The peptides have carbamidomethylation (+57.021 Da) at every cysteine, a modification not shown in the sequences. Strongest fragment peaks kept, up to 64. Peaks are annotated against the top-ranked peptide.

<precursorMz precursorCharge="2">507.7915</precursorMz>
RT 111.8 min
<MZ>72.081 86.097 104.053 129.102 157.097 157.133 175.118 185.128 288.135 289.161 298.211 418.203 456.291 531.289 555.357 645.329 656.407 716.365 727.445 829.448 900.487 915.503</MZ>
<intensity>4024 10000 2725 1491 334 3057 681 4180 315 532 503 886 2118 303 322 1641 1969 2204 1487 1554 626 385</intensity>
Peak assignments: y1 = 175.12, y4 = 456.29, y5 = 555.36, y6 = 656.41, y7 = 727.45, y9 = 915.50, b2 = 157.10, b3 = 288.14, a2 = 129.10, imm. V = 72.08, imm. L/I = 86.10, imm. M = 104.05
Matches:
1) VGMATVPALR [fairly confident, 95%]
Molecular formula: C44H79N13O12S; Monoisotopic mass: 1013.5692 Da; Precursor error: -0.7 ppm; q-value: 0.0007; Protein's organism: Pseudomonas putida; Neutral mass: 1013.568 Da
Probably co-isolated: IALANLEGGR [z=2] - b2 = 185.13, y3 = 289.16, b3 = 298.21, y4 = 418.20, y5 = 531.29, y6 = 645.33, y7 = 716.37, y8 = 829.45, y9 = 900.49

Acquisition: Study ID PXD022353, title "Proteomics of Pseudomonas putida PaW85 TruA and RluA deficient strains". Sample species: Pseudomonas putida KT2440. Sample details: strain: PaW85 (KT2440 isogenic); material: whole cells; genotype: rluA deletion; medium: M9 glucose + casamino acids; time: mid-log phase. The peptides result from digestion with trypsin. Which instrument? LTQ Orbitrap XL.